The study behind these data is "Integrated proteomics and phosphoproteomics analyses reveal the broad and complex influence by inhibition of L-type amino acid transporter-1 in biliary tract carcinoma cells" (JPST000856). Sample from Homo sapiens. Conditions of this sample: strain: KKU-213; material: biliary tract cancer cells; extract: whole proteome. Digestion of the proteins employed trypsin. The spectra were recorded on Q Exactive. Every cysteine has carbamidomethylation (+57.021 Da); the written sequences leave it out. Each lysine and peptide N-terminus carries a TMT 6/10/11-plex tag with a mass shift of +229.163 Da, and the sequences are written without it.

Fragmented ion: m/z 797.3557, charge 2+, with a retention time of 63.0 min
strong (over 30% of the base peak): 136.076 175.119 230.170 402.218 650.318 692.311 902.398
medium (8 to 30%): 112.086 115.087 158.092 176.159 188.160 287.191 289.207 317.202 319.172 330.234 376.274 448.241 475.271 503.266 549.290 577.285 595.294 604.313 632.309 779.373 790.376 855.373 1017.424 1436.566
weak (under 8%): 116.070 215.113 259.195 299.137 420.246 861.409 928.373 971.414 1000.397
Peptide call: SMEN[Deamidated]YYQESGR
Probability correct: 99%
Next best: nothing close
PTMs: deamidation on N4
Chemical formula: C64[13C]4H101N16[15N]O25S
Theoretical neutral mass: 1592.6980 Da
Precursor error: -0.7 ppm
Explained intensity: 56%
Bonds covered: 7 of 10
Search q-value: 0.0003
Taxon: Homo sapiens
Measured neutral mass: 1592.697 Da
Order not shown by the fragments: Y6-E8, S9-G10
What each peak is: immonium R-NH3 (112.086); immonium Y (136.076); y1-NH3 (158.092); y1 (175.119); y2-NH3 (215.113); cleaved tag (230.170); a1 (289.207); b1 (317.202); y3 (319.172); a2 (420.246); b2 (448.241); a3 (549.290); b3 (577.285); b4 (692.311); b5 (855.373); y7 (902.398); y8-NH3 (1000.397); y8 (1017.424)